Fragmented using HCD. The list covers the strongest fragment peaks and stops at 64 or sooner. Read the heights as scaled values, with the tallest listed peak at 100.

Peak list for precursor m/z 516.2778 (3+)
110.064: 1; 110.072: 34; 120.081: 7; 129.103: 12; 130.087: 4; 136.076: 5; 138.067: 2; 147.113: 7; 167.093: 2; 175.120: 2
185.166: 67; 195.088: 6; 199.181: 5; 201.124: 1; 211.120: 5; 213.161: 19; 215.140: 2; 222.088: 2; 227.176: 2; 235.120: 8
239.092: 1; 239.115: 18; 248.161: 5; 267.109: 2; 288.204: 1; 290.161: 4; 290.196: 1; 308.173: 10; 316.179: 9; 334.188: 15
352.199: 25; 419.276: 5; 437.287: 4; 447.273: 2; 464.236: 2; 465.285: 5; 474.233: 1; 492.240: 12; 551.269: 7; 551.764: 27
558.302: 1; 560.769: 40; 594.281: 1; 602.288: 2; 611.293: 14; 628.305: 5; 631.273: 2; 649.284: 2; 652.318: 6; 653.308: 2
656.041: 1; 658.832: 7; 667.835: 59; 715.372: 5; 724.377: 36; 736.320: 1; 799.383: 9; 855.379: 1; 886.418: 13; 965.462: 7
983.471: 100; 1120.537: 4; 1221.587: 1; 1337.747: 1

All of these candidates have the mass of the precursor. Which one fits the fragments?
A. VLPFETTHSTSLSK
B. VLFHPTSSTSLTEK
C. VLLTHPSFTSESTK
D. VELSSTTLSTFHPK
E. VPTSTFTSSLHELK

Choice C, VLLTHPSFTSESTK. How many b and y ions does each candidate match? 4 for A, 4 for B, 16 for C, 3 for D and 2 for E.

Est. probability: 0.99
Ions assigned:
y1: 147.113
y2: 248.161
y4: 464.236
y5: 551.269
y6: 652.318
y7: 799.383
y8: 886.418
y9: 983.471
y9(2+): 492.240
y10: 1120.537
y10(2+): 560.769
y11: 1221.587
y11(2+): 611.293
y12(2+): 667.835
y13(2+): 724.377
b2: 213.161
y1-H2O: 129.103
y1-NH3: 130.087
y9-H2O: 965.462
y10-H2O(2+): 551.764
y11-H2O(2+): 602.288
y12-H2O(2+): 658.832
y13-H2O(2+): 715.372
a2: 185.166
int. LL-CO: 199.181
int. TH-CO: 211.120
int. LT: 215.140
int. LL: 227.176
int. HP: 235.120
int. TH: 239.115
int. LTH-H2O: 334.188
int. LTH: 352.199
int. LLTH: 465.285
int. PSFTSE: 649.284
immonium H: 110.072
immonium F: 120.081